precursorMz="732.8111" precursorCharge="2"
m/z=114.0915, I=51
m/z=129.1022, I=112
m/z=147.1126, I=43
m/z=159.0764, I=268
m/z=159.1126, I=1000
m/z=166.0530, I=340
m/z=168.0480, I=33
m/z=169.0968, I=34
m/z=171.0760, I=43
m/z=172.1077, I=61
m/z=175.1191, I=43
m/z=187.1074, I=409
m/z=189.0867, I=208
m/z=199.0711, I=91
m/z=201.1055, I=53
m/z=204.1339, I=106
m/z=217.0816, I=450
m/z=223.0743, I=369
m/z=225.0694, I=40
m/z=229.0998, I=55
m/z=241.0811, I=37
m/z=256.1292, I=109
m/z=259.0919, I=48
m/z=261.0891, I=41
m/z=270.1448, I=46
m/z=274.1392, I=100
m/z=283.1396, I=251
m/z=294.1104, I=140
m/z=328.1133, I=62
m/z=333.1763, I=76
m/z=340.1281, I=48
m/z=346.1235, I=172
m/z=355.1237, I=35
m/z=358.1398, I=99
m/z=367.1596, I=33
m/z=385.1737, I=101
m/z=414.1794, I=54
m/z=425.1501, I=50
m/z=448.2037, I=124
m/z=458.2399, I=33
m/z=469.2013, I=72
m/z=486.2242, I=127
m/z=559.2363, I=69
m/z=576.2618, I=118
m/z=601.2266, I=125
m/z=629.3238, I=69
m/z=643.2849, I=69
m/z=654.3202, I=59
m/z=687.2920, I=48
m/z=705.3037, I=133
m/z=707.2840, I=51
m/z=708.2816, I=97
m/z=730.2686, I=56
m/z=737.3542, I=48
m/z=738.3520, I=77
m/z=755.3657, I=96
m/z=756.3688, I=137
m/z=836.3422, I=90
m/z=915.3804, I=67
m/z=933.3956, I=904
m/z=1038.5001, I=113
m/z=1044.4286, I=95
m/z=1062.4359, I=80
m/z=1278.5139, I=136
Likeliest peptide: SVSEEPMEQDEGK, secure
Mods: none
Precursor error: -0.7 ppm
Matched intensity: 65%
Neutral mass: 1463.608 Da
Residues whose order the peaks leave open: S1-V2
Fragment ions: 129.1022 y1-H2O | 147.1126 y1 | 159.1126 a2 | 169.0968 b2-H2O | 187.1074 b2 | 189.0867 internal SE-CO | 199.0711 internal SE-H2O | 201.1055 internal PM-CO | 204.1339 y2 | 217.0816 internal SE | 229.0998 internal PM | 241.0811 internal EE-H2O | 256.1292 b3-H2O | 259.0919 internal EE | 261.0891 internal ME | 274.1392 b3 | 328.1133 internal SEE-H2O | 333.1763 y3 | 346.1235 internal SEE | 358.1398 internal EPM | 385.1737 b4-H2O | 448.2037 y4 | 559.2363 y5-NH3 | 576.2618 y5 | 601.2266 internal PMEQD | 687.2920 y6-H2O | 705.3037 y6 | 730.2686 internal PMEQDE | 836.3422 y7 | 915.3804 y8-H2O | 933.3956 y8 | 1044.4286 y9-H2O | 1062.4359 y9 | 1278.5139 y11

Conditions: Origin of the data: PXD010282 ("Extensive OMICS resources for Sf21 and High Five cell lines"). Species listed for the study: Spodoptera frugiperda and Trichoplusia ni. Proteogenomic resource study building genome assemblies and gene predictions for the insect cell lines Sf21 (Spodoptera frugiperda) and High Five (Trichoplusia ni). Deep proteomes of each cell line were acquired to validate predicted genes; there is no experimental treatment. Sample conditions: strain: Sf21; material: cells; extract: tryptic peptides, high pH reversed-phase prefractionated; method: MaxQuant Andromeda peak list, HCD FTMS. The protease here was trypsin. Where isotope peaks gave a fragment's charge, it was converted to its singly charged m/z.